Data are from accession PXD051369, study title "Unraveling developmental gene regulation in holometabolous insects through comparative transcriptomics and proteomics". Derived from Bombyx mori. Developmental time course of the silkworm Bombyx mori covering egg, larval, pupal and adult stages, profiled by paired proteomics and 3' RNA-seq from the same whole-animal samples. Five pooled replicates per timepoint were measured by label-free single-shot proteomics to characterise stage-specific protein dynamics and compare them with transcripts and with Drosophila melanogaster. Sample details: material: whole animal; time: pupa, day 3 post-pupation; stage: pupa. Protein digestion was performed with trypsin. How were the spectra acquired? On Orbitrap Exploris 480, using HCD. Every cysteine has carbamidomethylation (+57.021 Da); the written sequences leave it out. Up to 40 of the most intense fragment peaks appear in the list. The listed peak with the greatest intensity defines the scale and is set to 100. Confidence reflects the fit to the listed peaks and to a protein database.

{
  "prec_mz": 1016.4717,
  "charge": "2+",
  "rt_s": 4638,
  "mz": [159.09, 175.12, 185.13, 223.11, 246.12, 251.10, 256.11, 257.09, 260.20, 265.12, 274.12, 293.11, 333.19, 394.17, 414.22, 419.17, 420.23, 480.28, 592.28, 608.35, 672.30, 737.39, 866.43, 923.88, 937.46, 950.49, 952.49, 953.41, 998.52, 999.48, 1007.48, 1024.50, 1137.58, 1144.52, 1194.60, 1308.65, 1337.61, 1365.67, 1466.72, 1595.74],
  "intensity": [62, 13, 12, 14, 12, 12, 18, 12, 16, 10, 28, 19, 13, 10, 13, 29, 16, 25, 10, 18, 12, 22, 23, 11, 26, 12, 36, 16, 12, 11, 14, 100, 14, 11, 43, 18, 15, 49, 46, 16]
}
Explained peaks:
1024.50 y9
159.09 immonium W
1365.67 y13
1466.72 y14
1194.60 y11
419.17 b3-H2O
274.12 b2
937.46 y8
480.28 y4
866.43 y7
737.39 y6
293.11 internal YE
1308.65 y12
256.11 b2-H2O
260.20 y2
1137.58 y10
223.11 internal SY-CO
251.10 internal SY
246.12 a2
265.12 internal YE-CO
Top candidate: WSYETGNGISAEEQGYIK
Estimated probability: 99%
Modifications: none | Formula: C90H130N22O32 | Precursor error: +3.3 ppm | Explained intensity: 67% | Bond coverage: 12 of 17 | Protein: Cuticle protein (bmwcp9, Q9BPR1) | Location: 79-96 | Precursor neutral mass: 2030.929 Da | Order not fixed by the main ion series: W1-S2, Y3-E4, E13-Q14, G15-Y16, I17-K18